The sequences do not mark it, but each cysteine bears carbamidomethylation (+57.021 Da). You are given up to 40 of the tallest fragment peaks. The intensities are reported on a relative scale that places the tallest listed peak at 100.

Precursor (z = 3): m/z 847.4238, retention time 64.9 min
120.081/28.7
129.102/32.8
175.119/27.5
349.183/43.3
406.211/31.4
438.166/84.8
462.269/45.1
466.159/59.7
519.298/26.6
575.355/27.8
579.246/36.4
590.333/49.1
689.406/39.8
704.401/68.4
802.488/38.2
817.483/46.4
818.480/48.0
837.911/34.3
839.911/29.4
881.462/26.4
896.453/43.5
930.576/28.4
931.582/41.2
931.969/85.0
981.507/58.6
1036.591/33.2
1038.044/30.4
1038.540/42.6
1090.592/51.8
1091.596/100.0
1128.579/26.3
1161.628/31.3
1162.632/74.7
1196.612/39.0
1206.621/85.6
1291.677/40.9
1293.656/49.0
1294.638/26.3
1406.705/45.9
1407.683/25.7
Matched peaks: 120.08 (immonium F) | 129.10 (y1-H2O) | 406.21 (y3) | 519.30 (y4) | 590.33 (y5) | 689.41 (y6) | 802.49 (y7) | 1036.59 (y9) | 1128.58 (b11) | 1196.61 (y10)
Proposed sequence: IALQHPDAPGQSECSFLVALMQK
Match confidence: fairly confident, 90%
Competing matches: none in contention
Monoisotopic mass: 2539.2563 Da
Precursor mass error: -2.7 ppm
Bonds covered: 8 of 22
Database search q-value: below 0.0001
Order taken from the database: I1-Q11, S12-E13, S15-F16, M21-K23
Apparently also in the isolation window: GAGTDEACLIEILSSR/2 at m/z 846.42, with 175.12 (y1) | 349.18 (y3) | 462.27 (y4) | 575.36 (y5) | 817.48 (y7) | 1090.59 (y9) | 1161.63 (y10)

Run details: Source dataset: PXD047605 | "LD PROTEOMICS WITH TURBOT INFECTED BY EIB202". The sample is from Scophthalmus maximus. Proteins were subjected to digestion with trypsin. Measured on Q Exactive HF (HCD).